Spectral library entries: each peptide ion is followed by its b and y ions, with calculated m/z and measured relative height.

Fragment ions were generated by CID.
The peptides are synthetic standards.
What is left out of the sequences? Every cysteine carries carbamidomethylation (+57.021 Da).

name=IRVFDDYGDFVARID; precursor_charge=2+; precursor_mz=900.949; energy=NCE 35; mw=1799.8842
• 834.431=1000 b14++
• 746.383=871 b6+
• 1055.516=758 y9+
• 720.404=709 y6+
• 631.356=693 b5+
• 1081.495=581 b9+
• 1170.543=532 y10+
• 835.431=500 y7+
• 777.889=484 b13++
• 844.407=210 y14++
• 892.452=113 y8+
• 474.267=65 y4+
• 516.329=48 b4+
• 614.785=48 b10++
• 966.468=48 b8+
• 1228.563=48 b10+
• 1285.570=48 y11+
• 1327.632=48 b11+
• 1531.706=48 y13+
• 573.336=32 y5+
• 664.320=32 b11++
• 699.838=32 b12++
• 909.446=32 b7+
• 1398.669=32 b12+
• 1432.638=32 y12+
• 528.261=16 y9++
• 766.357=16 y13++

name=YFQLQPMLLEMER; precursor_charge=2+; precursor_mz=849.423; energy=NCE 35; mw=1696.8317
• 1018.506=1000 y8+
• 680.340=300 b5+
• 1146.565=190 y9+
• 552.282=120 b4+
• 439.198=110 b3+
• 1259.649=90 y10+
• 564.245=50 y4+
• 677.329=50 y5+
• 694.357=40 y11++
• 1021.518=30 b8+
• 1134.602=30 b9+
• 435.202=20 y3+
• 790.413=20 y6+
• 1263.644=20 b10+
• 311.139=10 b2+
• 921.453=10 y7+
• 1387.707=10 y11+

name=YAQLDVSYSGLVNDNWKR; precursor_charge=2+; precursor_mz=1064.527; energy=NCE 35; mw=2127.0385
• 1438.707=1000 y12+
• 1188.612=770 y10+
• 832.406=570 y6+
• 1101.580=510 y9+
• 603.336=470 y4+
• 1351.675=460 y11+
• 931.474=400 y7+
• 1537.776=400 y13+
• 1652.803=230 y14+
• 883.447=220 y15++
• 769.392=210 y13++
• 947.476=210 y16++
• 718.363=130 y5+
• 1044.558=130 y8+
• 591.277=120 b5+
• 982.995=120 y17++
• 690.346=110 b6+
• 1296.647=90 b12+
• 1525.717=90 b14+
• 719.857=80 y12++
• 363.166=70 b3+
• 826.905=70 y14++
• 940.441=70 b8+
• 1027.473=70 b9+
• 1197.579=70 b11+
• 777.378=60 b7+
• 1084.495=60 b10+
• 1765.887=60 y15+
• 489.293=50 y3+
• 476.250=40 b4+
• 594.810=30 y10++
• 1953.934=30 b17+
• 551.294=20 y9++
• 676.341=20 y11++
• 1410.690=20 b13+
• 1825.839=20 b16+

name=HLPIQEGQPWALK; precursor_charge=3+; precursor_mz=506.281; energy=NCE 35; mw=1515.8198
• 614.366=1000 y5+
• 452.238=628 b8++
• 685.864=604 b12++
• 359.698=500 b6++
• 307.687=477 y5++
• 388.208=442 b7++
• 295.176=419 b5++
• 461.287=360 b4+
• 589.346=326 b5+
• 928.489=244 y8+
• 799.446=221 y7+
• 718.388=198 b6+
• 742.425=186 y6+
• 629.322=174 b11++
• 903.468=128 b8+
• 464.748=116 y8++
• 593.804=116 b10++
• 400.227=105 y7++
• 500.764=105 b9++
• 260.197=70 y2+
• 528.777=70 y9++
• 331.234=58 y3+
• 251.150=35 b2+
• 775.410=35 b7+
• 147.113=23 y1+
• 231.147=23 b4++
• 371.716=23 y6++
• 585.319=23 y10++

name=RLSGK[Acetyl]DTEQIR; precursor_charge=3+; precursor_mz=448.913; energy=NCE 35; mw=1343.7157
• 400.717=1000 b7++
• 416.262=710 y3+
• 545.304=610 y4+
• 585.809=550 b10++
• 292.679=480 b5++
• 350.193=420 b6++
• 323.680=390 y5++
• 465.238=370 b8++
• 529.267=370 b9++
• 761.379=360 y6+
• 646.352=350 y5+
• 584.352=320 b5+
• 175.119=270 y1+
• 288.203=220 y2+
• 381.193=210 y6++
• 699.378=210 b6+
• 357.224=110 b3+
• 270.192=80 b2+
• 414.246=60 b4+
• 800.426=60 b7+
• 273.156=50 y4++
• 494.757=50 y8++
• 466.246=30 y7++
• 538.273=30 y9++
• 594.815=20 y10++
• 1057.527=20 b9+

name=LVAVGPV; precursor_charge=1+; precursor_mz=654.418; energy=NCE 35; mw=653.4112
• 440.287=1000 b5+
• 442.266=780 y5+
• 383.265=610 b4+
• 371.229=570 y4+
• 284.197=350 b3+
• 215.139=330 y2+
• 537.340=320 b6+
• 272.160=300 y3+
• 541.334=220 y6+
• 213.160=150 b2+

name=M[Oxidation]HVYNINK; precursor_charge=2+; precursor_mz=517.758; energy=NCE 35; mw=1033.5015
• 750.414=1000 y6+
• 651.346=872 y5+
• 384.170=471 b3+
• 285.102=443 b2+
• 774.360=386 b6+
• 888.403=314 b7+
• 488.283=214 y4+
• 444.705=186 b7++
• 261.156=157 y2+
• 661.276=143 b5+
• 887.473=114 y7+
• 547.233=86 b4+
• 374.240=71 y3+
• 244.645=57 y4++
• 387.684=29 b6++
• 147.113=14 y1+

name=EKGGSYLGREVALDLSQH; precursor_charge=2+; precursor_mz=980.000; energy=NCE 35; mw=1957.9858
• 902.465=1000 b17++
• 1475.749=989 b14+
• 948.490=688 b9+
• 1360.722=688 b13+
• 484.251=559 y4+
• 851.431=548 y16++
• 599.278=419 y5+
• 783.400=419 y7+
• 915.479=419 y17++
• 1176.601=409 b11+
• 1803.924=398 b17+
• 1588.833=333 b15+
• 1247.638=323 b12+
• 1224.633=258 y11+
• 712.362=194 y6+
• 371.167=161 y3+
• 838.436=140 b16++
• 1077.532=140 b10+
• 1675.865=140 b16+
• 738.378=129 b14++
• 882.468=118 y8+
• 794.920=108 b15++
• 1337.717=97 y12+
• 680.865=54 b13++
• 735.367=54 b7+
• 822.921=54 y15++
• 1011.511=43 y9+
• 1500.781=43 y13+
• 1167.612=32 y10+
• 1701.855=32 y16+
• 284.135=21 y2+
• 372.188=21 b4+
• 506.259=21 y9++
• 750.894=21 y13++
• 1587.812=21 y14+
• 622.283=11 b6+
• 624.323=11 b12++
• 669.362=11 y12++
• 792.389=11 b8+

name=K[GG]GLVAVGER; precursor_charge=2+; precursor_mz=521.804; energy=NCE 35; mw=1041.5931
• 512.319=1000 b4+
• 531.289=780 y5+
• 361.183=690 y3+
• 630.357=580 y6+
• 413.251=450 b3+
• 682.425=440 b6+
• 460.251=320 y4+
• 743.441=270 y7+
• 800.462=260 y8+
• 583.356=230 b5+
• 175.119=120 y1+
• 300.167=120 b2+
• 868.489=100 b8+
• 400.735=60 y8++
• 304.162=40 y2+
• 739.446=30 b7+
• 372.224=20 y7++
• 370.227=10 b7++
• 434.748=10 b8++

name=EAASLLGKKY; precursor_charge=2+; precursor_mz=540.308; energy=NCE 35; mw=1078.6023
• 495.293=1000 y4+
• 608.377=870 y5+
• 449.771=670 b9++
• 475.787=540 y9++
• 310.176=480 y2+
• 440.269=470 y8++
• 808.493=390 y7+
• 898.536=360 b9+
• 721.461=340 y6+
• 879.530=280 y8+
• 182.081=250 y1+
• 770.441=190 b8+
• 404.750=180 y7++
• 438.271=150 y3+
• 201.087=130 b2+
• 585.324=130 b6+
• 472.240=110 b5+
• 272.124=70 b3+
• 359.156=50 b4+
• 642.346=50 b7+
• 361.234=40 y6++
• 385.724=30 b8++
• 950.567=10 y9+

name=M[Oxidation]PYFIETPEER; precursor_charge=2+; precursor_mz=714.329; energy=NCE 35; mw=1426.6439
• 873.431=1000 y7+
• 760.347=909 y6+
• 631.305=709 y5+
• 1020.500=709 y8+
• 530.257=582 y4+
• 1183.563=327 y9+
• 555.227=291 b4+
• 668.311=255 b5+
• 408.159=236 b3+
• 797.354=182 b6+
• 304.162=164 y2+
• 640.812=146 y10++
• 245.095=109 b2+
• 898.401=109 b7+
• 1124.497=91 b9+
• 592.285=73 y9++
• 1280.616=55 y10+
• 433.204=36 y3+
• 1253.539=36 b10+
• 316.156=18 y5++
• 510.753=18 y8++